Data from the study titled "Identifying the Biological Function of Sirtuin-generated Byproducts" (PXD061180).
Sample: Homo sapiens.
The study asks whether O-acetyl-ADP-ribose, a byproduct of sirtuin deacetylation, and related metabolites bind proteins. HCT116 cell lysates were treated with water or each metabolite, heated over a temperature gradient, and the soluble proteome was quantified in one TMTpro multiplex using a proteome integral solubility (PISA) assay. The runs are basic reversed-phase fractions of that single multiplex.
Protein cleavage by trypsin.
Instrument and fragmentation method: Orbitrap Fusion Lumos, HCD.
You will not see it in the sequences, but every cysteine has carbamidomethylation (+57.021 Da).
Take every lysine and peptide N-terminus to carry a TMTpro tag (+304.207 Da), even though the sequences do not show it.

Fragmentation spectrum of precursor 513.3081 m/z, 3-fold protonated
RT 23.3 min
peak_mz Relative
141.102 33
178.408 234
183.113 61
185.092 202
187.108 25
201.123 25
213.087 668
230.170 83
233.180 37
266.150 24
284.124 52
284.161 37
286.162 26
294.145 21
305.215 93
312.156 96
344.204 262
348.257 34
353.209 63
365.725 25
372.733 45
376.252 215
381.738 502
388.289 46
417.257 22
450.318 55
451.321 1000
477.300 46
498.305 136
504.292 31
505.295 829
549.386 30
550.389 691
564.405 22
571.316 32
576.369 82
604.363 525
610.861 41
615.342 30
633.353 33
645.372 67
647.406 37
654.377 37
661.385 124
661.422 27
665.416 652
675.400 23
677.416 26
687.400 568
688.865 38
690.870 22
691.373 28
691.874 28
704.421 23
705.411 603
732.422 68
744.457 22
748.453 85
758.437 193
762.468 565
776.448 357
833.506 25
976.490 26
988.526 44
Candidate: AEVTAPDVK (99%)
Modifications: only the fixed ones | Elemental formula: C56[13C]14H118N12[15N]4O21 | Theoretical neutral mass: 1536.9009 Da | Explained intensity: 82% | Species: Homo sapiens | Neutral mass: 1536.902 Da | Order not fixed by the main ion series: none
Annotated peaks: 451.32 (y1), 550.39 (y2), 665.42 (y3), 762.47 (y4), 381.74 (y4^2), 833.51 (y5), 417.26 (y5^2), 376.25 (b1), 505.30 (b2), 604.36 (b3), 705.41 (b4), 776.45 (b5), 988.53 (b7), 647.41 (y3-H2O), 744.46 (y4-H2O), 372.73 (y4-H2O^2), 687.40 (b4-H2O), 758.44 (b5-H2O), 348.26 (a1), 477.30 (a2), 576.37 (a3), 677.42 (a4), 748.45 (a5), 183.11 (internal VT-H2O), 185.09 (internal PD-CO), 201.12 (internal VT), 213.09 (internal PD), 284.12 (internal APD), 312.16 (internal PDV), 305.22 (intact tag)